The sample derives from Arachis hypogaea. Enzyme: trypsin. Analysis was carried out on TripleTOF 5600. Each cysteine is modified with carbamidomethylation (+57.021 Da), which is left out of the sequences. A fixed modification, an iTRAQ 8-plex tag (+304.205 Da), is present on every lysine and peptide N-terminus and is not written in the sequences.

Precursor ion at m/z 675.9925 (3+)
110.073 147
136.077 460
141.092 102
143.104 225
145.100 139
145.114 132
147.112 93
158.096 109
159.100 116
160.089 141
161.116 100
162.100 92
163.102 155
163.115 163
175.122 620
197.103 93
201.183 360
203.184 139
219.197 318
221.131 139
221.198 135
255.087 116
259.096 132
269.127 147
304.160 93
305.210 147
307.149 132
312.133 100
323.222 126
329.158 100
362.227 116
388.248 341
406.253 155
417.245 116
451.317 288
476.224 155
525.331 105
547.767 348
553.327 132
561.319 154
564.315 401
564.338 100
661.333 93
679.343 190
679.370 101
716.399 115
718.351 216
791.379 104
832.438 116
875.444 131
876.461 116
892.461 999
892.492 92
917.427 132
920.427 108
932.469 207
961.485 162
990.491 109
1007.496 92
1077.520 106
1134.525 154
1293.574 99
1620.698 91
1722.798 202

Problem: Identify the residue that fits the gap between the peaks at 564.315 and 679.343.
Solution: Observed 115.028, residue mass 115.027, matched to aspartate (D).

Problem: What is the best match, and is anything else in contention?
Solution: TFYTDSN[Deamidated]GRDFIER
Match confidence: 99%

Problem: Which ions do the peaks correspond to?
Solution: 175.122 [y_1], 304.160 [y_2], 417.245 [y_3], 564.315 [y_4], 679.343 [y_5], 892.461 [y_7], 1007.496 [y_8], 547.767 [y_9(2+)], 1620.698 [y_13], 406.253 [b_1], 553.327 [b_2], 716.399 [b_3], 932.469 [b_5], 1134.525 [b_7], 1722.798 [b_12], 661.333 [y_5-H2O], 875.444 [y_7-NH3], 1293.574 [y_11-NH3], 917.427 [b_13-H2O(2+)], 525.331 [a_2], 329.158 [internal N[Deamidated]GR], 476.224 [internal GRDF], 136.077 [imm. Y], 305.210 [tag ion]